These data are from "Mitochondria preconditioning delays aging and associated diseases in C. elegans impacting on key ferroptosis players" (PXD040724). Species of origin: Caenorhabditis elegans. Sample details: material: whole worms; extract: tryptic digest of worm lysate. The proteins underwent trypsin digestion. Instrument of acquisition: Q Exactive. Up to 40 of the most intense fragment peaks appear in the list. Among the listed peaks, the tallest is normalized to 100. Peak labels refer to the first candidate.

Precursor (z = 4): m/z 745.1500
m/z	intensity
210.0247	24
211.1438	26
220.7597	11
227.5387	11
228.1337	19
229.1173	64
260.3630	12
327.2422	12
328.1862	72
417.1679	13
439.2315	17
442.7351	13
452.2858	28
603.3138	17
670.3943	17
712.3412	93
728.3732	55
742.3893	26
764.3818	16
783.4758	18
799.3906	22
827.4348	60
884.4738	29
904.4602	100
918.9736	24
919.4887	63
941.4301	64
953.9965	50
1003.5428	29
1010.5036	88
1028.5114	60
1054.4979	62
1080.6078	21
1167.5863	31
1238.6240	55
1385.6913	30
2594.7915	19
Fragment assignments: {"y6": 712.3412, "y8 +ND": 941.4301, "y9 +L": 1054.4979, "y10 +I": 1167.5863, "y11 +A": 1238.6240, "y12 +F": 1385.6913, "y16^2": 918.9736, "b4": 439.2315, "b7 +FAA": 728.3732, "b8 +V": 827.4348, "b9 +G": 884.4738, "b9^2": 442.7351, "b11 +GS": 1028.5114, "b11-18": 1010.5036, "internal LP": 211.1438, "internal LN": 228.1337, "internal PLLQ": 452.2858, "internal PLLQFA": 670.3943}
Likeliest peptide: STIHFAAVGGSLPLLQFAILNDPEMAHK
Chance of being right: 90%
Other candidates: -
PTMs: none | Theoretical neutral mass: 2976.5531 Da | Mass error: +6.0 ppm | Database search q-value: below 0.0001 | Protein match: 26S proteasome non-ATPase regulatory subunit 10 (CELE_F40G9.17, C0Z1Y9) | Organism: Caenorhabditis elegans | Neutral mass: 2976.571 Da | Order taken from the database: S1-H4, F5-A7, G10-S11, P13-Q16, N21-D22, P23-K28